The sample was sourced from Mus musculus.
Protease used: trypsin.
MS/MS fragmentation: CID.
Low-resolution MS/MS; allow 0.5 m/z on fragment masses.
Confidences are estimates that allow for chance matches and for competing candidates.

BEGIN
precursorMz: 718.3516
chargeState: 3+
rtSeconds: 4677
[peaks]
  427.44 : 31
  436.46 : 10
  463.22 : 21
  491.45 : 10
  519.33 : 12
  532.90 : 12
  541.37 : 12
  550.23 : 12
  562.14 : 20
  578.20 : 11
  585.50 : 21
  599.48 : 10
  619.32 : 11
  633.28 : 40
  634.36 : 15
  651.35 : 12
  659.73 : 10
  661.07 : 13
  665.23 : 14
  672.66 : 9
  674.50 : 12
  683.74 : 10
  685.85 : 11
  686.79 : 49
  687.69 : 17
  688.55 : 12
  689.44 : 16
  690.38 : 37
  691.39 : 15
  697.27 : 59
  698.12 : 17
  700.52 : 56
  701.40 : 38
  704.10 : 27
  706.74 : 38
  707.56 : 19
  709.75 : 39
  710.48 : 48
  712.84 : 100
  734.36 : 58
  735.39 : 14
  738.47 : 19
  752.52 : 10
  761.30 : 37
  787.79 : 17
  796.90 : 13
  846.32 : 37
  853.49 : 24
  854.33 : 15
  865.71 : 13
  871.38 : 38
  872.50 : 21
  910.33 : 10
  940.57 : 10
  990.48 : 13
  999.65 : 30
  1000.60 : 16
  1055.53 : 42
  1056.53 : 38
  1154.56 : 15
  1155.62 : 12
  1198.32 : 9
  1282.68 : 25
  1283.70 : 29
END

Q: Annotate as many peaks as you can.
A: {"y3 +QC[Carbamidomethyl]R": 463.22, "y4 +V": 562.14, "y5 +A": 633.28, "y6 +T": 734.36, "y7 +H": 871.38, "y7 2+": 436.46, "b4": 619.32, "b5 +A": 690.38, "b6 +Y": 853.49, "b7 +S": 940.57, "b8 +D": 1055.53, "b9 +V": 1154.56, "b10 +Q": 1282.68, "b11 2+ +H": 710.48, "b12 2+ +T": 761.30, "b14 2+ +AV": 846.32, "b8-H2O 2+": 519.33, "y5 M+1": 634.36, "b5 M+1": 691.39, "y6 M+1": 735.39, "b6 M+1": 854.33, "y7 M+1": 872.50, "b9 M+1": 1155.62}

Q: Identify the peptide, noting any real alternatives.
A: [TMT6plex]-FGGQAYSDVQHTAVQC[Carbamidomethyl]R - near certain, 99%

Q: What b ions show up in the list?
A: b4, b5, b6, b7, b8, b9, b10, b11, b12 and b14.

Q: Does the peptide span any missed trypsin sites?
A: Zero.

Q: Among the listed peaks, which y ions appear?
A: y3, y4, y5, y6 and y7.